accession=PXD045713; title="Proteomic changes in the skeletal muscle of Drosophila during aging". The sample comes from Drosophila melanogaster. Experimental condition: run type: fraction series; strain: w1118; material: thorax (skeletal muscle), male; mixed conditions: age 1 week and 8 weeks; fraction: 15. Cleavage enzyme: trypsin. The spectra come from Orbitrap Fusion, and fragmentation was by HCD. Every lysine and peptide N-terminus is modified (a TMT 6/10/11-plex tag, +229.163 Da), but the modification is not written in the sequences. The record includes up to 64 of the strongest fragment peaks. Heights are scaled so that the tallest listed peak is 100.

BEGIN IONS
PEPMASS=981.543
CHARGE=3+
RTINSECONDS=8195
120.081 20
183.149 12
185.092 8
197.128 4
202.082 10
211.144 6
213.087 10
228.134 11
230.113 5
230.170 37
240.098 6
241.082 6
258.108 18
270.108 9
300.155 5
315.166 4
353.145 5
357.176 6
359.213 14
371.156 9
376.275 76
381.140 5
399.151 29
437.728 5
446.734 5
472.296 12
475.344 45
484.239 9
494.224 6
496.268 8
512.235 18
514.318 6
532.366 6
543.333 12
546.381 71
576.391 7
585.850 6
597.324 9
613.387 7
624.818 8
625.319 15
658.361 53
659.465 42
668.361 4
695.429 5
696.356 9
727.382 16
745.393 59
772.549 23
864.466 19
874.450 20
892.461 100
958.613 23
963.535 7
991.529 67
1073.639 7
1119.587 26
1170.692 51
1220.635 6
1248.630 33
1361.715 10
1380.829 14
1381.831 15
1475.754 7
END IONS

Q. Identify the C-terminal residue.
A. Lysine, K.

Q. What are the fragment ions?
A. {"immonium F": 120.081, "PL-CO internal": 183.149, "SP internal": 185.092, "NS internal": 202.082, "PL internal": 211.144, "PD internal": 213.087, "VQ internal": 228.134, "QE-CO internal": 230.113, "cleaved tag": 230.170, "QE-H2O internal": 240.098, "QE internal": 258.108, "PDG internal": 270.108, "LAD internal": 300.155, "INS internal": 315.166, "VQE internal": 357.176, "b1": 359.213, "y1": 376.275, "PDGE internal": 399.151, "b2": 472.296, "y2": 475.344, "PDGEL internal": 512.235, "b3": 543.333, "y3": 546.381, "y9 2+": 585.850, "PDGELL internal": 625.319, "b4": 658.361, "y4": 659.465, "b5-H2O": 727.382, "b5": 745.393, "y5": 772.549, "a6": 864.466, "b6-H2O": 874.450, "b6": 892.461, "y7": 958.613, "a7": 963.535, "b7": 991.529, "y8": 1073.639, "b8": 1119.587, "y9": 1170.692, "a9": 1220.635, "b9": 1248.630, "b10": 1361.715, "y11": 1380.829, "y11 M+1": 1381.831, "b11": 1475.754}

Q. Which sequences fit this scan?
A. ELADSFVQEINSPLPDGELLAVK
Confidence: very strong, 99%
Probably mixed in: AAAAVGQSGLM[Oxidation]SLYDAM[Oxidation]FAQYGVK, 3+, precursor 980.50. Ions: b4 514.318, y3 532.366, b5 613.387, y4 695.429